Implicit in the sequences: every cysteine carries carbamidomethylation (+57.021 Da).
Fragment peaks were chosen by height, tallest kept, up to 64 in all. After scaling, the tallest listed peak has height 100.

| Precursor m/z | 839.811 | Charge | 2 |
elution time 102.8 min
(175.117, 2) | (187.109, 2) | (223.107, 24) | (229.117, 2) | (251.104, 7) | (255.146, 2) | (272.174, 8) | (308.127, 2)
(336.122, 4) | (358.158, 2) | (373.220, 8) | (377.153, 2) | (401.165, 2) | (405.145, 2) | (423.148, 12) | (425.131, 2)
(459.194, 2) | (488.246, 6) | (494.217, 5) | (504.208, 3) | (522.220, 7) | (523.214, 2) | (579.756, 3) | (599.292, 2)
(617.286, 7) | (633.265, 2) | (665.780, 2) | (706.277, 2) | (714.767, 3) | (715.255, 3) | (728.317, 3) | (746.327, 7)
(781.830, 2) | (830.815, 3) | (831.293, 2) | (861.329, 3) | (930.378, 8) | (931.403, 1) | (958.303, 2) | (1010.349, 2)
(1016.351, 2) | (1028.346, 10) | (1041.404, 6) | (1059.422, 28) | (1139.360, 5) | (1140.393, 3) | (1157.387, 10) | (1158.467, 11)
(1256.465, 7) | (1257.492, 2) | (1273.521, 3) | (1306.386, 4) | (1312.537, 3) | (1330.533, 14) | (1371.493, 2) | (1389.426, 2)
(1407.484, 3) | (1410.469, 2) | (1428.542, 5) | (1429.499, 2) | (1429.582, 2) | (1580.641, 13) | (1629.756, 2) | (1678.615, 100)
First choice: SYGDVES[Phospho]DEEDTPR
Certainty: almost certain
Next best: none
Chemical formula: C64H96N17O34P
Monoisotopic mass: 1677.6043 Da
Matched intensity: 79%
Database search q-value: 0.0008
Order not shown by the fragments: S1-Y2, S7-D8
Peak annotations:
prec	1678.615
y9-98	1059.422
a2	223.107
y12-98	1330.533
b4	423.148
y8	1028.346
y9	1157.387
y2	272.174
y3	373.220
y8-98	930.378
b5	522.220
b2	251.104
y10	1256.465
y5	617.286
y6	746.327
y4	488.246
y12	1428.542
b11	1306.386
y9-17	1140.393
y6-18	728.317
prec-18^2+	830.815
y10-98^2+	579.756
b5-18	504.208
y12^2+	714.767
y11-98	1273.521
y2-17	255.146
y12-98^2+	665.780
y8-18	1010.349
internal GDVE	401.165
y1	175.117
b4-18	405.145
internal VE	229.117
b3	308.127
prec-17^2+	831.293
b12-18	1389.426
y11	1371.493

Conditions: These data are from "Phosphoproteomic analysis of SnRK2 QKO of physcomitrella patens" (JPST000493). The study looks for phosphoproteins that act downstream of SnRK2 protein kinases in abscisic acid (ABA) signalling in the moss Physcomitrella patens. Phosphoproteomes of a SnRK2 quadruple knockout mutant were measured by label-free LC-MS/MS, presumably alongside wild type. The sample: organism: Physcomitrella patens. Proteins were proteolysed with trypsin. What were the spectra measured on? TripleTOF 5600.